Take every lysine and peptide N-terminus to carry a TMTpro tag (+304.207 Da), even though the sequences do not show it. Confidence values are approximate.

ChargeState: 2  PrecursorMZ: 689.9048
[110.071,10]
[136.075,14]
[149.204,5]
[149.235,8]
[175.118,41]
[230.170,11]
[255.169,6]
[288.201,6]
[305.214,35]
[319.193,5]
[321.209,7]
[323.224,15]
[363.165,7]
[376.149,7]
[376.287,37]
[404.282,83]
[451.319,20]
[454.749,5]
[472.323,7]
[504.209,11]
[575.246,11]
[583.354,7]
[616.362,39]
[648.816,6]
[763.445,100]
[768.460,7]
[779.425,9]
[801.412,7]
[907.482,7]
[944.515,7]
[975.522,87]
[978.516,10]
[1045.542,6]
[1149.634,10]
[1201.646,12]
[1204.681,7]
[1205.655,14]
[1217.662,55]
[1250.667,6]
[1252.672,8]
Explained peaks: y1 = 175.118, y2 = 288.201, y4 = 472.323, y6 = 763.445, y8 = 975.522, b1 = 404.282, b3 = 616.362, b4 = 779.425, b5 = 907.482, b6 = 978.516, b8 = 1204.681, y5-NH3 = 583.354, a1 = 376.287, int. YQA = 363.165, int. PN(+0.98)Y = 376.149, int. PN(+0.98)YQ = 504.209, int. PN(+0.98)YQA = 575.246, immonium Y = 136.075, tag ion = 305.214
Suggested sequence: VPN(+0.98)YQALLR (99%)
Modified residues: deamidation on N3 | Calculated monoisotopic mass: 1377.7941 Da | Precursor mass error: +0.7 ppm | Bond coverage: 7 of 8 | Source protein: Collagen alpha-1(VI) chain (Col6a1, Q04857) | Protein positions: 1003-1011 | Protein's organism: Mus musculus | Observed mass: 1377.795 Da | Residues the ladder does not order: P2-N3

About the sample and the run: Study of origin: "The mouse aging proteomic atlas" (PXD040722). Derived from Mus musculus. Experimental condition: strain: C57BL/6J; genotype: wild type; mixed in run: ages 6, 15, 24 and 30 months. Protease: trypsin. For these measurements the instrument was Orbitrap Fusion Lumos.